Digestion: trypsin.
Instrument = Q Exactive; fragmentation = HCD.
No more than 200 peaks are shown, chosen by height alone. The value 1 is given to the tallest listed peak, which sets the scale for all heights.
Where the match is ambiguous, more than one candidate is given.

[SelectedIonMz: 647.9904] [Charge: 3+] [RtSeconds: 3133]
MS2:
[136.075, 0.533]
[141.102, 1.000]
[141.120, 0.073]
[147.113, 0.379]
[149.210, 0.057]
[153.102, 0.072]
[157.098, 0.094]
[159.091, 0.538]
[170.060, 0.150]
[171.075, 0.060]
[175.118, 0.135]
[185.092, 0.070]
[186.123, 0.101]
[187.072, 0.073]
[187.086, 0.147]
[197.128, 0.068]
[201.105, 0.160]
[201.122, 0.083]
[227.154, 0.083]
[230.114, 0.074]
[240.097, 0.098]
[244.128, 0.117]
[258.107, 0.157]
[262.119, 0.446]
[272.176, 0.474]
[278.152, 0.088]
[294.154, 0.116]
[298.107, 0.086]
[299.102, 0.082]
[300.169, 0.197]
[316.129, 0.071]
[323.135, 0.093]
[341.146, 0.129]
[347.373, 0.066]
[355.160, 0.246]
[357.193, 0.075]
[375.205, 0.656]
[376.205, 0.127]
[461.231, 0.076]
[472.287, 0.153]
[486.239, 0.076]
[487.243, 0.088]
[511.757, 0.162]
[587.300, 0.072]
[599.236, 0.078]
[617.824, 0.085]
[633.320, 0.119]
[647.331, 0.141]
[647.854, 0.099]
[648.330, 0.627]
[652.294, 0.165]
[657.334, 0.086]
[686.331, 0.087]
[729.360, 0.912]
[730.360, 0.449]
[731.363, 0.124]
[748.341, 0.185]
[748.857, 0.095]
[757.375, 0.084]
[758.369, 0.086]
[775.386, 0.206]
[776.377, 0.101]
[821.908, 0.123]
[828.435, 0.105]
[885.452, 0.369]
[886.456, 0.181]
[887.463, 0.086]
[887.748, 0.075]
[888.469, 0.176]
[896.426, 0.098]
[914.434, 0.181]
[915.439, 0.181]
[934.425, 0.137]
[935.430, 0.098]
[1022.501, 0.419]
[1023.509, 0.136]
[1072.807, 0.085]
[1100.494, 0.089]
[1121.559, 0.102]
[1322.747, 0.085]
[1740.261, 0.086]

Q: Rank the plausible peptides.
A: IWEQTYVHGVPQEPMK
Confidence in the match: 98%
Next best: none in contention

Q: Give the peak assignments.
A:
- Y immonium, 136.075
- y1, 147.113
- internal GV, 157.098
- W immonium, 159.091
- internal VP, 197.128
- internal QT, 230.114
- internal EQ-H2O, 240.097
- internal EQ, 258.107
- a2, 272.176
- y2, 278.152
- internal VHG, 294.154
- b2, 300.169
- internal WE, 316.129
- internal PQE, 355.160
- y3-H2O, 357.193
- y3, 375.205
- y3 isotope, 376.205
- y4-H2O, 486.239
- y9++, 511.757
- y6, 729.360
- y6 isotope, 730.360
- y6 2nd isotope, 731.363
- y13-NH3++, 748.857
- y13++, 757.375
- y14++, 821.908
- y7, 828.435
- y8, 885.452
- y8 isotope, 886.456
- y8 2nd isotope, 887.463
- y9, 1022.501
- y9 isotope, 1023.509
- y10, 1121.559

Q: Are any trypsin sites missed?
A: No, none.

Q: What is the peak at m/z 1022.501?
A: Ion: y9. m/z: 1022.501. Corresponds to the last 9 residues (HGVPQEPMK), charge 1+.

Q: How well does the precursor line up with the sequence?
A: m/z calculated: 647.9891. Resulting error: +2.0 ppm.

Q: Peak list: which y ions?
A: y1, y2, y3, y6, y7, y8, y9, y10, y13 and y14.